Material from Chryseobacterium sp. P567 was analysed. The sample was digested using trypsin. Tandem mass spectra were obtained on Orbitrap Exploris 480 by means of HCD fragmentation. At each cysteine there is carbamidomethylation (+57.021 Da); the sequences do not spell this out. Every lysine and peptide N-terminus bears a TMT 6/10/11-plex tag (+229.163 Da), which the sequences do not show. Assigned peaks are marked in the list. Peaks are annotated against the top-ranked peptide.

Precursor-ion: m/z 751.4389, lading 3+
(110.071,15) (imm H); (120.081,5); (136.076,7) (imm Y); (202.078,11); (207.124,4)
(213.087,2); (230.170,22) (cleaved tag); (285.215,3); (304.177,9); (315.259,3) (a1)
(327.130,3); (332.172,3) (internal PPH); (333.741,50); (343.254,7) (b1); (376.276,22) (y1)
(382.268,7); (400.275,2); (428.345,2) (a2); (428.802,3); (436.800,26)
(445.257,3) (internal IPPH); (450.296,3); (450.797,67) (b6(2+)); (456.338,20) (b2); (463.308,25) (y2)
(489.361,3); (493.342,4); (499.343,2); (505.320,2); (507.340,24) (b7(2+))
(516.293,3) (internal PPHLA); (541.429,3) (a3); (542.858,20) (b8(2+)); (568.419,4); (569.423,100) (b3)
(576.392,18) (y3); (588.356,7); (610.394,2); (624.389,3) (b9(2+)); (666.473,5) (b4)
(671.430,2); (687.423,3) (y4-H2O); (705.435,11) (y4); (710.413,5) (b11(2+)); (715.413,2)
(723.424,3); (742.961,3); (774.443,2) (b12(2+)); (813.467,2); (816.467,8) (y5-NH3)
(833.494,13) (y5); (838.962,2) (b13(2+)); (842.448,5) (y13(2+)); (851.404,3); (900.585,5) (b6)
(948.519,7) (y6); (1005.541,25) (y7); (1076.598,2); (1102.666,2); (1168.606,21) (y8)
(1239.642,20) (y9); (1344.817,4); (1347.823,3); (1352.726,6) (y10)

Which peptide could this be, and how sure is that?
LIIPPHLAYGDQEISK
Est. probability: 99%
Other contenders: nothing close

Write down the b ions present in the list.
b1, b2, b3, b4, b6, b7, b8, b9, b11, b12 and b13.